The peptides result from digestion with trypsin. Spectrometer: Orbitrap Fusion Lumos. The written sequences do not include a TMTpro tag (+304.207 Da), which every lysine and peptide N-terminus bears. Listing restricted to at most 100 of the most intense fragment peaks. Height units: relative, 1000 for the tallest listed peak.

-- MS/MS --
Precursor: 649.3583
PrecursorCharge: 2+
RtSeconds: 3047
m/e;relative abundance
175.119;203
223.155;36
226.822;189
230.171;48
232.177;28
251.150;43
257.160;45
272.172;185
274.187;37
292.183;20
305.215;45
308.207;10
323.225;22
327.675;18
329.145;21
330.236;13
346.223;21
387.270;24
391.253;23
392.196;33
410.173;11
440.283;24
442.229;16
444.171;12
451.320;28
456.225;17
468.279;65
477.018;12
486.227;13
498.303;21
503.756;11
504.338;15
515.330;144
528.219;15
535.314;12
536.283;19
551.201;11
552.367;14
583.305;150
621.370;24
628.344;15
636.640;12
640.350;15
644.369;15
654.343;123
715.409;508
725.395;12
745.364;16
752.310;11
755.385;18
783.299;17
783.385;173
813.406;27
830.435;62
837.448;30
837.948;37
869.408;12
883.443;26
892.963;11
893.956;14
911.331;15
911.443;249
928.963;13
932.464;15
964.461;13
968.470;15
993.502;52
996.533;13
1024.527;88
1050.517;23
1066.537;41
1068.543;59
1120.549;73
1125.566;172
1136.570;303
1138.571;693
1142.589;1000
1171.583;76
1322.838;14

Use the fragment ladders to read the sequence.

The neutral mass calculated from the precursor m/z 649.3583 and charge 2+ is 1296.702 Da.

Series: y; read from: C-terminus; start: water plus a proton (19.018):
y1 175.119: +156.101 = R
y2 274.187: +99.068 = V
y3 387.270: +113.083 = L/I
y4 515.330: +128.060 = Q
y5 644.369: +129.039 = E
y6 715.409: +71.040 = A
y7 830.435: +115.026 = D
Beyond the last y ion, up to the whole peptide (MH+): 467.27 = Y with the terminal +304.21

The b ladder begins at 1.007 (a proton) and is read from the N-terminus:
b1 468.279: +467.272 = Y with the terminal +304.21
b2 583.305: +115.026 = D
b3 654.343: +71.038 = A
b4 783.385: +129.042 = E
b5 911.443: +128.058 = Q
b6 1024.527: +113.084 = L/I
Going from the last b ion to the whole peptide (MH+ minus water): 255.17 = a gap that may be R + V (this step gives no order)

Peptide: YDAEQIVR | calculated mass: 1296.700 Da. These steps cannot tell L from I.

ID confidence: 99%
Assigned peaks: 175.119 y_1, 257.160 y_2-NH3, 274.187 y_2, 305.215 cleaved tag, 329.145 internal AEQ, 387.270 y_3, 440.283 a_1, 442.229 internal AEQI, 444.171 internal DAEQ, 468.279 b_1, 498.303 y_4-NH3, 515.330 y_4, 583.305 b_2, 640.350 precursor-H2O++, 644.369 y_5, 654.343 b_3, 715.409 y_6, 755.385 a_4, 783.385 b_4, 813.406 y_7-NH3, 830.435 y_7, 883.443 a_5, 911.443 b_5, 996.533 a_6, 1024.527 b_6